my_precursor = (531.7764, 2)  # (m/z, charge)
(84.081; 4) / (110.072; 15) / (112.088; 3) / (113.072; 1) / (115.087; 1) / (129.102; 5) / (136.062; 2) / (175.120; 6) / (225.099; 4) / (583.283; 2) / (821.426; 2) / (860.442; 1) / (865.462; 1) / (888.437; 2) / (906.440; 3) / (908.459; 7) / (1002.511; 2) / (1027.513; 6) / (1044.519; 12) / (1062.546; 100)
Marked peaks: 110.07 -> immonium H; 112.09 -> immonium R-NH3; 175.12 -> y(1); 225.10 -> b(2); 583.28 -> y(5); 821.43 -> y(7)-NH3; 860.44 -> a(8); 888.44 -> b(8); 908.46 -> y(8)-NH3; 1062.55 -> precursor
Proposed peptide: HSVRAYSSR 0.90
Modified residues: none
Formula: C44H71N17O14
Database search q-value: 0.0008
Source protein: Major facilitator superfamily domain-containing protein 12 (MFSD12, Q6NUT3)
Observed mass: 1061.538 Da
Stretches of unproven order: H1-S2, V3-R4, A5-S8

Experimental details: Sample: Homo sapiens. Experimental condition: extract: MHC class I immunoprecipitated peptides. The peptides went into the measurement without being digested by a protease. Measured on orbitrap.